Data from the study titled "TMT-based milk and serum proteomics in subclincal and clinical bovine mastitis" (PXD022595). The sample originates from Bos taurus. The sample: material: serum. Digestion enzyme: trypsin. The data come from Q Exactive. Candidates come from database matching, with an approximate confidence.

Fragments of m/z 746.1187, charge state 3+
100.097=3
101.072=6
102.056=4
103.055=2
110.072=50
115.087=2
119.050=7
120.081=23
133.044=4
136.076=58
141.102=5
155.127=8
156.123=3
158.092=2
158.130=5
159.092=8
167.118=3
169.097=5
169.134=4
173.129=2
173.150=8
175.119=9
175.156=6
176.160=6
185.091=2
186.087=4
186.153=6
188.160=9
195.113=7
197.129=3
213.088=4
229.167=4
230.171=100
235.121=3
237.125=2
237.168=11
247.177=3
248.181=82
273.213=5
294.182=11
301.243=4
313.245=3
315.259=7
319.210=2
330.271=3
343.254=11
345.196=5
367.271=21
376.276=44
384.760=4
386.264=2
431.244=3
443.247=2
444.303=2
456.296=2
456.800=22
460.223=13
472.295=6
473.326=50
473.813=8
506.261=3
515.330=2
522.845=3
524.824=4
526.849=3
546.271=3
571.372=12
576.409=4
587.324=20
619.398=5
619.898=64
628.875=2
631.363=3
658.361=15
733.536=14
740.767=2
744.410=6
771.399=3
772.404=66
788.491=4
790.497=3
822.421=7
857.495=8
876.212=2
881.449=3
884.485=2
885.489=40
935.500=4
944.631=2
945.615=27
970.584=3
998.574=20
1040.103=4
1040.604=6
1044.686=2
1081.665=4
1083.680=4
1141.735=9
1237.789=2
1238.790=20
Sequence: [TMT6plex]-IEDANLIPPVPDK[TMT6plex]K[TMT6plex]
Certainty: 90%
Chemical formula: C94[13C]12H177N20[15N]3O28
Calculated mass: 2235.3447 Da
Precursor mass error: -4.7 ppm
Intensity explained: 48%
Backbone bonds with an ion: 12 of 13
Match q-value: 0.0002
Order not fixed by the main ion series: P11-D12
Annotation: 102.056 is E immonium, 230.171 is tag ion, 294.182 is int. PPV, 315.259 is a1, 343.254 is b1, 367.271 is y2^2, 376.276 is y1, 444.303 is a2, 472.295 is b2, 506.261 is int. PPVPD, 522.845 is y5^2, 571.372 is y6^2, 587.324 is b3, 619.898 is y7^2, 658.361 is b4, 733.536 is y2, 744.410 is a5, 772.404 is b5, 857.495 is a6, 885.489 is b6, 945.615 is y4, 970.584 is a7, 998.574 is b7, 1044.686 is y5, 1141.735 is y6, 1238.790 is y7